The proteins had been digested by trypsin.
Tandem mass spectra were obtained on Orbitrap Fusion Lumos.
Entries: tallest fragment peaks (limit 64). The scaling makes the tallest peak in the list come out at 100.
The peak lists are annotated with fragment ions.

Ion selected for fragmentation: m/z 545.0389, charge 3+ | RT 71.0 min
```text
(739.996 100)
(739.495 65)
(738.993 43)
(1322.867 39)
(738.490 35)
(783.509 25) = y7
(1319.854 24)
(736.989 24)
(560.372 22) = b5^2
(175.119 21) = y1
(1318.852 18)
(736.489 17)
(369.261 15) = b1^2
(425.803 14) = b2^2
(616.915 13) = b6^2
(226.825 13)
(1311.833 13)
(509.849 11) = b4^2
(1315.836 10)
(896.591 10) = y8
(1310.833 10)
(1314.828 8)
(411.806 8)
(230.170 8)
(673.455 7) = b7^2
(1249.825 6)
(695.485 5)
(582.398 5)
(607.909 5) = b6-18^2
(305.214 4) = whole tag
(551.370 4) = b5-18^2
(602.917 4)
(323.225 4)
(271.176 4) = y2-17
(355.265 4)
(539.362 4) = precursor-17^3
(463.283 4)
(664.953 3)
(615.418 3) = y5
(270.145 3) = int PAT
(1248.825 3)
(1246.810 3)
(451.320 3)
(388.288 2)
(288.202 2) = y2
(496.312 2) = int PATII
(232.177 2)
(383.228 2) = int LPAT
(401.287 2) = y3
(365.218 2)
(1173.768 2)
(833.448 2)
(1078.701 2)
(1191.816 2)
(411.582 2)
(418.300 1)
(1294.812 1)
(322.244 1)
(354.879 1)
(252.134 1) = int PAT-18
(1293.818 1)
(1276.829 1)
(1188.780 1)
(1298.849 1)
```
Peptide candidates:
* [+304.2071]-K[+304.2071]LPATIILR, 0.99
Mods: a TMTpro tag on the N-terminus and a TMTpro tag on K1; Molecular formula: C64[13C]14H139N15[15N]4O17; Calculated mass: 1632.0947 Da; Error: +0.1 ppm; Intensity explained: 26%; Bonds covered: 7 of 8; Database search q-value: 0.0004; Measured neutral mass: 1632.095 Da